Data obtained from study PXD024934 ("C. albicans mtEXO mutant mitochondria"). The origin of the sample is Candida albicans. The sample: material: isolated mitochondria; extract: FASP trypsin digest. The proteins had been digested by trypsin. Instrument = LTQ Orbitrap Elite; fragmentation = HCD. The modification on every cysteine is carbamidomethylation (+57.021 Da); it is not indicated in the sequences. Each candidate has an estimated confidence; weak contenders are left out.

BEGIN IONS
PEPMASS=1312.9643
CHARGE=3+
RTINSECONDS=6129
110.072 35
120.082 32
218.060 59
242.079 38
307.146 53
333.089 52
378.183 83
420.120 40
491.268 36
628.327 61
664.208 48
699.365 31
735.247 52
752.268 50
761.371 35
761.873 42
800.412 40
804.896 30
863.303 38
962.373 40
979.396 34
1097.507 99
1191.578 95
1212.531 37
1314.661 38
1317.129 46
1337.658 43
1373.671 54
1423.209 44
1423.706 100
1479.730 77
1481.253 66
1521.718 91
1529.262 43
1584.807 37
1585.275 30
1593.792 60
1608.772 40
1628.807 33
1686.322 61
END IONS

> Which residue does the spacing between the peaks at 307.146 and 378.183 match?
Measured gap 71.037 versus residue mass 71.037: a match to alanine (A).

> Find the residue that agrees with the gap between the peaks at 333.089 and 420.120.
The distance between the peaks is 87.031, which fits the residue mass of serine (S), 87.032.

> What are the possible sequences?
GCDSFNAQVIVLNHPGQISAGYSPVLDCHTAHIACK - near certain, 99%

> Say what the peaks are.
1423.71,y26^2 M+1
1097.51,y9
1191.58,y22^2
378.18,y3
628.33,y5
218.06,b2
1373.67,y25^2
307.15,y2
333.09,b3
735.25,b7-NH3
752.27,b7
664.21,b6-NH3
1317.13,y24^2
1423.21,y26^2
761.87,y13^2 M+1
1608.77,y14
800.41,y7
420.12,b4
962.37,b9-NH3
863.30,b8-NH3
1212.53,y10
1584.81,y29-NH3^2
491.27,y4
761.37,y13^2
110.07,Imm-H
979.40,b9
120.08,Imm-F
699.37,y6
804.90,y14^2